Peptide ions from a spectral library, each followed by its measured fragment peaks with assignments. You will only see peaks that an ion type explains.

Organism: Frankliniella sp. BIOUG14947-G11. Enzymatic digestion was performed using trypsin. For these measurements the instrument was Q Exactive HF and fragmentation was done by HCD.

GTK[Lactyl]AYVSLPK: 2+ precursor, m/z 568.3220
129.10 132 y1-H2O
130.09 42 y1-NH3
131.08 162 a2
136.08 106 Imm-Y
141.07 91 b2-H2O
147.11 131 y1
159.08 148 b2
226.15 102 y2-H2O
244.17 999 y2
272.16 80 K[Lactyl]A internal
341.18 588 b3-H2O
350.17 40 YVS internal
357.25 50 y3
359.19 166 b3
412.22 66 b4-H2O
430.23 61 b4
435.22 53 K[Lactyl]AY internal
444.28 235 y4
489.29 232 y8++
534.29 49 K[Lactyl]AYV internal
543.35 147 y5
559.32 188 precursor-H2O++
706.41 559 y6
761.38 58 b7-H2O
777.45 643 y7
977.57 201 y8
Confidence: 90%

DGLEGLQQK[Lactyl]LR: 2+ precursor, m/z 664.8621
175.12 259 y1
215.14 63 LE-CO internal
243.13 88 LE internal
258.14 103 a3
286.14 288 b3
288.20 109 y2
415.18 103 b4
454.19 93 b5-H2O
472.20 62 b5
488.32 161 y3
616.38 294 y4
727.41 83 y5-NH3
744.44 542 y5
857.52 108 y6
914.54 999 y7
1043.58 478 y8
Confidence: 90%

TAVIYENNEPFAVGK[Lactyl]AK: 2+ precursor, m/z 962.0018
173.09 430 b2
218.15 132 y2
272.16 999 b3
357.25 93 a4
385.24 289 b4
418.26 123 y3
475.29 726 y4
548.30 107 b5
574.35 177 y5
645.39 100 y6
889.51 988 y8
1018.55 199 y9
1034.48 99 b9
1132.59 192 y10
1229.61 109 y11-NH3
1246.63 299 y11
1375.68 397 y12
1538.75 525 y13
Confidence: 90%

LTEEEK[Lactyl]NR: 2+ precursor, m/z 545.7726
175.12 130 y1
187.14 395 a2
197.13 167 b2-H2O
203.10 60 TE-CO internal
215.14 274 b2
231.10 100 TE internal
289.16 117 y2
326.17 87 b3-H2O
489.23 84 y7++
489.28 223 y3
618.32 250 y4
747.36 435 y5
858.39 109 y6-H2O
859.38 54 y6-NH3
876.40 999 y6
959.44 66 y7-H2O
977.45 415 y7
Confidence: 90%